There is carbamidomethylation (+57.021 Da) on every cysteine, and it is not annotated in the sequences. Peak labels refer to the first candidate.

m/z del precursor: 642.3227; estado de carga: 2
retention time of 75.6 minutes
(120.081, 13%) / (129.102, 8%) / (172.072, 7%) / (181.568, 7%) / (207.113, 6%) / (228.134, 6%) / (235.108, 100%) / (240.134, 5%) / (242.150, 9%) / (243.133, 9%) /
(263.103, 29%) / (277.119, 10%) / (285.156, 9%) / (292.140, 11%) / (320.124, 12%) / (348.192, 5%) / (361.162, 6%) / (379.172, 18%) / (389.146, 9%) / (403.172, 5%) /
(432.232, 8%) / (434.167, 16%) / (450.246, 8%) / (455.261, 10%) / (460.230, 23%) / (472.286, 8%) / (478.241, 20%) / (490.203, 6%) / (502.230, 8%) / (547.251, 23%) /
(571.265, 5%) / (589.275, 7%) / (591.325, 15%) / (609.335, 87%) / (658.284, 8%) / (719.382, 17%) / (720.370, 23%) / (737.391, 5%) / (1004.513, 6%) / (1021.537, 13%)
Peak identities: y(4) (455.26); y(6) (609.34); y(7) (737.39); y(10) (1021.54); b(2) (263.10); b(3) (320.12); b(4) (434.17); b(5) (547.25); y(6)-H2O (591.33); y(7)-H2O (719.38); y(7)-NH3 (720.37); y(10)-NH3 (1004.51); b(6)-NH3 (658.28); a(2) (235.11); internal-GN (172.07); internal-NL (228.13); internal-LQ (242.15); internal-GNL (285.16); internal-PGH (292.14); internal-PGHS (379.17); internal-PGHSV (478.24); imm F (120.08)
Proposed sequence: DFGNLQPGHSVL
P(correct): 99%
Other contenders: none close
PTMs: none; Error: +0.2 ppm; Matched intensity: 76%; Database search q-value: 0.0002; Organism: Homo sapiens; Residues whose order the peaks leave open: D1-F2, P7-G8, H9-L12

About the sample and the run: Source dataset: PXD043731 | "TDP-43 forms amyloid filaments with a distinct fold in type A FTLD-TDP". Species of origin: Homo sapiens. Peptides were generated by digestion with chymotrypsin. Instrument: Orbitrap Eclipse; fragmentation: HCD.